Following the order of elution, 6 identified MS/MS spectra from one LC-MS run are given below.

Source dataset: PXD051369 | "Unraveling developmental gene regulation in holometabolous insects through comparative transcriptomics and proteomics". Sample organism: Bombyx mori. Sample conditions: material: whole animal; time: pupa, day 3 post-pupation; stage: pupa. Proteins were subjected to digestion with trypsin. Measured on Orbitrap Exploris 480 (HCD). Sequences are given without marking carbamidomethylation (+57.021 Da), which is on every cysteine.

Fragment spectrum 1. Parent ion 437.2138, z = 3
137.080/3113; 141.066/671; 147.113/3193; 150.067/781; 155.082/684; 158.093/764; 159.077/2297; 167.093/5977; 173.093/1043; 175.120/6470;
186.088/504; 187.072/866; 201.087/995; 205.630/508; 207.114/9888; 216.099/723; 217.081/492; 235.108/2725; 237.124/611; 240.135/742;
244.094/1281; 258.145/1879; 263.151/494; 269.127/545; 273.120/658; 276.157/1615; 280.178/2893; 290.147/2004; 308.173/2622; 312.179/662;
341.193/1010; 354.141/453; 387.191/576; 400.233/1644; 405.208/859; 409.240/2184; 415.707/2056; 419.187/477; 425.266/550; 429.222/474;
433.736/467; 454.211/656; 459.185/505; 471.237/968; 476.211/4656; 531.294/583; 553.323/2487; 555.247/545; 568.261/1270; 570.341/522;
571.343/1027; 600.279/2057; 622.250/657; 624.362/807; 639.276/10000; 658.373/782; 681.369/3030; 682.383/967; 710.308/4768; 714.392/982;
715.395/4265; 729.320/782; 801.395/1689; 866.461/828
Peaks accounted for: 175.120 = y1 +R | 312.179 = y2 +H | 425.266 = y3 +L | 553.323 = y5 +GA | 624.362 = y6 +A | 341.193 = y7++ +G | 866.461 = y10 +GGA | 433.736 = y10++ | 244.094 = b3 +GGE | 568.261 = b14++ | 158.093 = y1-NH3 | 216.099 = a3
Suggested sequence: GGEAEGGAGAGALHR
Probability: 0.99
Bonds covered: 8 of 14
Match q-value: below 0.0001

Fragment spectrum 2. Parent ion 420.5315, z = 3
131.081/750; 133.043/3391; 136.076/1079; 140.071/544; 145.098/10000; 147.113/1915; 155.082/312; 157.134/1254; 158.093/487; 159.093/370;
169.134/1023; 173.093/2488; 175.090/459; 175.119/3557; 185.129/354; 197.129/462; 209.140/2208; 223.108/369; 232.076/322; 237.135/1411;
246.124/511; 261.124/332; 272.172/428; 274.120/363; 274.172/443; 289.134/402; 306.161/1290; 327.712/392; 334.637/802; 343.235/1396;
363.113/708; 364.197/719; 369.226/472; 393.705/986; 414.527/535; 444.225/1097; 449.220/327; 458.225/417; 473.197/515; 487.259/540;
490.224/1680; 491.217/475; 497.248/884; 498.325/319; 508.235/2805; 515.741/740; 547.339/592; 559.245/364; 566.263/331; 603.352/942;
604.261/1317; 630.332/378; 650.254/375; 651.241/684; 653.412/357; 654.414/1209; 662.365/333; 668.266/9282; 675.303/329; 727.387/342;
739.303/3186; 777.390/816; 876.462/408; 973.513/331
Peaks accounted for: 175.119 = y1 +R | 444.225 = y4 +PGD | 393.705 = y6++ +WR | 458.225 = y7++ +E | 515.741 = y8++ +D | 566.263 = y9++ +T | 158.093 = y1-NH3 | 449.220 = y7-H2O++ | 414.527 = prec-H2O+++ | 159.093 = immonium W
Suggested sequence: QTDEWRPGDR
Probability: 0.90
Bonds covered: 6 of 9
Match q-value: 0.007

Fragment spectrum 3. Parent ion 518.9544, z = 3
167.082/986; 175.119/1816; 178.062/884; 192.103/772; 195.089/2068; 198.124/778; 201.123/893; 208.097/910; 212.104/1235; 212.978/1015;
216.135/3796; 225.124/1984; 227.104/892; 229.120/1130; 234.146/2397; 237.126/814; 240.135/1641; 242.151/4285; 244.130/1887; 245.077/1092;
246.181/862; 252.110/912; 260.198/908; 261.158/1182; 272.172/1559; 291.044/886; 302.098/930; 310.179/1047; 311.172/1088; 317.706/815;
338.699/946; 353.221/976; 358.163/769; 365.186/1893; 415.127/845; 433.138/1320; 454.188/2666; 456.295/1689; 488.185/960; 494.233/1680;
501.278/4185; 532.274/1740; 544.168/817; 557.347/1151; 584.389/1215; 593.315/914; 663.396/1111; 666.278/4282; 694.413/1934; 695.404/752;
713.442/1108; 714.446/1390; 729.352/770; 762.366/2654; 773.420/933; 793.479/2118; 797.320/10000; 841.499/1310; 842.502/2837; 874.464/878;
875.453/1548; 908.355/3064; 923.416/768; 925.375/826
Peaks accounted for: 261.158 = y2 +NK | 762.366 = y6 | 875.453 = y7 +I | 593.315 = y10++ +PNV | 244.130 = y2-NH3 | 501.278 = y4-NH3 | 240.135 = b2-NH3 | 353.221 = b3-NH3 | 663.396 = b6-NH3
Suggested sequence: QKIPNVIDEEKNK
Probability: 0.90
Bonds covered: 4 of 12
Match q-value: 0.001
Probable second peptide in the scan: LQMGDEMSK (2+), giving 234.146 = y2 | 242.151 = b2 | 365.186 = y3 | 494.233 = y4 | 666.278 = y6 | 797.320 = y7 | 925.375 = y8

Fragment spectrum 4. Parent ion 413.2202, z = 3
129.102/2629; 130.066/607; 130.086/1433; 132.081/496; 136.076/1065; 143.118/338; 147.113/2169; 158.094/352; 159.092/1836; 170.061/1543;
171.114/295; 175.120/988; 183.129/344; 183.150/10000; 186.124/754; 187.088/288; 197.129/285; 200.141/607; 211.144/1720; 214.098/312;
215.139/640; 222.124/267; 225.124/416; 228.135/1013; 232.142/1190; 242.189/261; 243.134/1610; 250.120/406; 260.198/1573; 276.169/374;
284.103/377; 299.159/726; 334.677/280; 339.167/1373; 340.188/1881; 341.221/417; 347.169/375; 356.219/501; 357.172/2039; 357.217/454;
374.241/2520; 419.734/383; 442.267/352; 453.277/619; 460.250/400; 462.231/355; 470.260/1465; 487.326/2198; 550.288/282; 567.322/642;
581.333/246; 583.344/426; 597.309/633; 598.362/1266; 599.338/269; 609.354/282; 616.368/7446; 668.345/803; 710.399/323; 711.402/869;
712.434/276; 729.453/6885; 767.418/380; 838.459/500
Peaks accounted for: 175.120 = y1 +R | 232.142 = y2 +G | 347.169 = y3 +D | 460.250 = y4 +I | 597.309 = y5 +H | 299.159 = y5++ | 668.345 = y6 +A | 334.677 = y6++ | 767.418 = y7 +V | 838.459 = y8 +A | 419.734 = y8++ | 158.094 = y1-NH3 | 284.103 = b2-NH3 | 159.092 = immonium W
Suggested sequence: WNVAVAHIDGR
Probability: 0.90
Bonds covered: 8 of 10
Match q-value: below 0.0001

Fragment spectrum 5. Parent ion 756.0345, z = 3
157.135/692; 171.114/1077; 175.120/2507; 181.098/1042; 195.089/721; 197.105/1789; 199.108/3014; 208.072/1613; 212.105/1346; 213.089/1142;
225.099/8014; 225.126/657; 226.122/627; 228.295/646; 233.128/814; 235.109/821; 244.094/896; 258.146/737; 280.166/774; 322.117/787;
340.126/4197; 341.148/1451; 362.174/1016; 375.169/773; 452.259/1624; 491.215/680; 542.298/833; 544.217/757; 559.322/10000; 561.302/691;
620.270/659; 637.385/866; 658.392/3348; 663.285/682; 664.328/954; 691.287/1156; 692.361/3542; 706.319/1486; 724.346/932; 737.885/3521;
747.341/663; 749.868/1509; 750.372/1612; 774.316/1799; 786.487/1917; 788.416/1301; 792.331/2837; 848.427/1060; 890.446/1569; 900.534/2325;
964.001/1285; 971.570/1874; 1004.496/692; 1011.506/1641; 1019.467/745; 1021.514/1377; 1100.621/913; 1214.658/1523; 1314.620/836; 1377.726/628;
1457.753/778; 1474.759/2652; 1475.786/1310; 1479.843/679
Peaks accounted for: 175.120 = y1 +R | 559.322 = y5 | 280.166 = y5++ | 658.392 = y6 +V | 786.487 = y7 +K | 900.534 = y8 +N | 971.570 = y9 +A | 1100.621 = y10 +E | 1214.658 = y11 +N | 1377.726 = y12 +Y | 1474.759 = y13 +P | 737.885 = y13++ | 788.416 = y14++ +T | 890.446 = y16++ +GF | 964.001 = y17++ +F | 1021.514 = y18++ +D | 225.099 = b2 +SH | 340.126 = b3 +D | 544.217 = b5 +FG | 691.287 = b6 +F | 792.331 = b7 +T | 542.298 = y5-NH3 | 1457.753 = y13-NH3 | 322.117 = b3-H2O | 774.316 = b7-H2O | 197.105 = a2 | 750.372 = prec-NH3+++ | 171.114 = int. TP-CO | 181.098 = int. TP-H2O | 199.108 = int. TP | 244.094 = int. NE | 362.174 = int. TPY | 375.169 = int. PYN
Suggested sequence: SHDFGFTPYNEANKVPSLSR
Probability: 0.99
Bonds covered: 15 of 19
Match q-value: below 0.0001

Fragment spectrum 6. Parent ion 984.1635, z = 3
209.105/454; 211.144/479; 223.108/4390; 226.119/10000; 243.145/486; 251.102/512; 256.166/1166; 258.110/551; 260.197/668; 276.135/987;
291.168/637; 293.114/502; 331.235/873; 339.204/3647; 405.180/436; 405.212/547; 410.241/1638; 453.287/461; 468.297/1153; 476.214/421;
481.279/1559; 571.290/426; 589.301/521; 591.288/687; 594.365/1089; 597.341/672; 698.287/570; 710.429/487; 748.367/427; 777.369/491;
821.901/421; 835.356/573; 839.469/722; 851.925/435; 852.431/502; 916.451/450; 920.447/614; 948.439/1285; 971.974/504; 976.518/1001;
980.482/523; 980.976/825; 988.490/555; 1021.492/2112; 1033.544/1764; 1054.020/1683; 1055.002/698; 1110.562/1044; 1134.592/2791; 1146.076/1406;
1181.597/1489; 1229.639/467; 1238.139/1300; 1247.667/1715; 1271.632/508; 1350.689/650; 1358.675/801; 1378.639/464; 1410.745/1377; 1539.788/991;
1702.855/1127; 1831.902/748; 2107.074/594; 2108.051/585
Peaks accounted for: 260.197 = y2 +IK | 331.235 = y3 +A | 468.297 = y4 +H | 597.341 = y5 +E | 710.429 = y6 +I | 839.469 = y7 +E | 976.518 = y8 +H | 1033.544 = y9 +G | 1134.592 = y10 +T | 1247.667 = y11 +L | 1410.745 = y12 +Y | 1539.788 = y13 +E | 1702.855 = y14 +Y | 851.925 = y14++ | 1831.902 = y15 +E | 916.451 = y15++ | 980.482 = y16++ +Q | 1054.020 = y17++ +F | 1110.562 = y18++ +I | 1146.076 = y19++ +A | 1181.597 = y20++ +A | 1238.139 = y21++ +L | 1350.689 = y23++ +PQ | 251.102 = b2 +SY | 476.214 = b4 +PQ | 589.301 = b5 +L | 971.974 = y16-NH3++ | 1229.639 = y21-NH3++ | 571.290 = b5-H2O | 223.108 = a2 | 209.105 = int. HA | 226.119 = int. PQ | 256.166 = int. LAA | 258.110 = int. QE | 276.135 = int. FQ | 293.114 = int. EY | 339.204 = int. PQL | 405.180 = int. FQE | 410.241 = int. PQLA | 481.279 = int. PQLAA | 594.365 = int. PQLAAI | 852.431 = y14++ M+1 | 980.976 = y16++ M+1
Suggested sequence: SYPQLAAIFQEYEYLTGHEIEHAIK
Probability: 0.99
Bonds covered: 21 of 24
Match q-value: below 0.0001